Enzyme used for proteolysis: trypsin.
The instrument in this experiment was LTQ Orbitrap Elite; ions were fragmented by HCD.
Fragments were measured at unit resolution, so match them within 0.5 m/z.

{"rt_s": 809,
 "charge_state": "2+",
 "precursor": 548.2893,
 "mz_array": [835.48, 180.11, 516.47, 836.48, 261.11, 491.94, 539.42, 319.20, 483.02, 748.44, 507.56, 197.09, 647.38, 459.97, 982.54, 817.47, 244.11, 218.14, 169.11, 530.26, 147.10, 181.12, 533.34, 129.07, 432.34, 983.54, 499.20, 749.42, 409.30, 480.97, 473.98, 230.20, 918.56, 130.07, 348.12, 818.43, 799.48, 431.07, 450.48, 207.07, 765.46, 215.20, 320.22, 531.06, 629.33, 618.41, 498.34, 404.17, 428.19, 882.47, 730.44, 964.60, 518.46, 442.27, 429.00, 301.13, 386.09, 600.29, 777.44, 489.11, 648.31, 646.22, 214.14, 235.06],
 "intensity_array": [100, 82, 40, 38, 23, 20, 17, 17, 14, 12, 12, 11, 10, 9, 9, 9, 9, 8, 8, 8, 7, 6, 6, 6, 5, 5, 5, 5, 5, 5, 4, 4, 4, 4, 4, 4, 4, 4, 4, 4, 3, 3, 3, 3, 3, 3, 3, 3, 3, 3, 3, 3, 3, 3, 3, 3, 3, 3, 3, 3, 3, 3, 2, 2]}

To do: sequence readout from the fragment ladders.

Given a precursor m/z of 548.2893 and a charge of 2+, the neutral mass equals 1094.564 Da.

y ladder as read from the C-terminus, with water plus a proton (19.018) as the base:
y1 147.10: +128.08 = K/Q
y2 218.14: +71.04 = A
y3 319.20: +101.06 = T
y4 432.34: +113.14 = L/I
y5 533.34: +101.00 = T
y6 647.38: +114.04 = N
y7 748.44: +101.06 = T
y8 835.48: +87.04 = S
y9 982.54: +147.06 = possibly F, or M(+15.99)
From the last y ion to the whole peptide (MH+): 113.03 = L/I

b ladder, starting at 1.007 for a proton, read from the N-terminus:
b2 261.11: +260.10 = a mass that would fit E + M, or F + L/I, or L/I + M(+15.99), or P + Y
b3 348.12: +87.01 = S
b? 777.44: +429.32 = an unassigned stretch
The last b ion falls 300.12 short of MH+ minus water, which corresponds to a mass that would fit H + Y, or N + W

Partial sequence: L[147.06 Da]STNTLTA(K/Q). I and L are not distinguished.

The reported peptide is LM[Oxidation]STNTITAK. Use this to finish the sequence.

M[Oxidation] accounts for the 147.06 gap (calc. 147.035).
Its calculated mass is 1094.564 Da, and the precursor gives 1094.564.

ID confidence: 99%
Peak annotations:
129.07 → y1-18
147.10 → y1
218.14 → y2
244.11 → b2-17
261.11 → b2
301.13 → y3-18
319.20 → y3
348.12 → b3
432.34 → y4
491.94 → y9(2+)
533.34 → y5
539.42 → precursor-18(2+)
629.33 → y6-18
646.22 → b6-18
647.38 → y6
648.31 → y6 isotope
730.44 → y7-18
748.44 → y7
777.44 → b7
817.47 → y8-18
835.48 → y8
836.48 → y8 isotope
982.54 → y9
983.54 → y9 isotope